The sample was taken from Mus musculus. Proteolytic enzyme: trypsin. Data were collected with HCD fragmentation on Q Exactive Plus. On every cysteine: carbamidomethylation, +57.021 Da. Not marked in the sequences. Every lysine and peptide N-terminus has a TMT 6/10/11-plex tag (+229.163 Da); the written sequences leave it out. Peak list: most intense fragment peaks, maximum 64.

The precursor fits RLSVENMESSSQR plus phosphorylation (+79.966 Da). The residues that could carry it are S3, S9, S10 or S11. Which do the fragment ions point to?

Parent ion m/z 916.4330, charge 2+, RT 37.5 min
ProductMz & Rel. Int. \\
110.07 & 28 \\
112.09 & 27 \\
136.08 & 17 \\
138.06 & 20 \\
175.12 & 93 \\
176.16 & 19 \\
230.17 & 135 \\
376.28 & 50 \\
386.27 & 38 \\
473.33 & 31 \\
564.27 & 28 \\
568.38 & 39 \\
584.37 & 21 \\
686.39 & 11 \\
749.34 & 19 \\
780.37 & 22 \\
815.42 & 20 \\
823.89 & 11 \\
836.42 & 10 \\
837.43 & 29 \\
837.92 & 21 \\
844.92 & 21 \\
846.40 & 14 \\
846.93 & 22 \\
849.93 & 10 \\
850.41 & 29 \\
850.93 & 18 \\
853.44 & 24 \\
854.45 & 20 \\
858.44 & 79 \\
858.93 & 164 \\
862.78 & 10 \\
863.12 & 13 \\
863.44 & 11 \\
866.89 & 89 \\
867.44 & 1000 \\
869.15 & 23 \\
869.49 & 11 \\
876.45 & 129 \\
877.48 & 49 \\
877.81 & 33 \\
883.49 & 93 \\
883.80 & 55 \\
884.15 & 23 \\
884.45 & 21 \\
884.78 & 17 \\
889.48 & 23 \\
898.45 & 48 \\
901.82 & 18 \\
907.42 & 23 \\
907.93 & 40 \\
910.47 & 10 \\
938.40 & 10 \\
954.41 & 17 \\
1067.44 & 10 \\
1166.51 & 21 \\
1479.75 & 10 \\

Checked against y5+ at 564.27, y8+ at 938.40 and y10+ at 1166.51: S3 fits, no fit for S9. Looking at y5+ at 564.27, y8+ at 938.40 and y10+ at 1166.51, the match is with S3, not with S10. Take y5+ at 564.27, y8+ at 938.40 and y10+ at 1166.51: this evidence fits S3 and not S11. It sits on S3: RLS[Phospho]VENMESSSQR.

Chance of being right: 99%
Peak assignments: 175.12 y1+ | 564.27 y5+ | 938.40 y8+ | 1067.44 y9+ | 1166.51 y10+ | 386.27 b1+ | 568.38 b3-H3PO4+ | 876.45 b5-H2O+ | 867.44 precursor-H3PO4++ | 907.42 precursor-H2O++ | 112.09 imm R-NH3 | 230.17 tag ion | 907.93 precursor-H2O++ 13C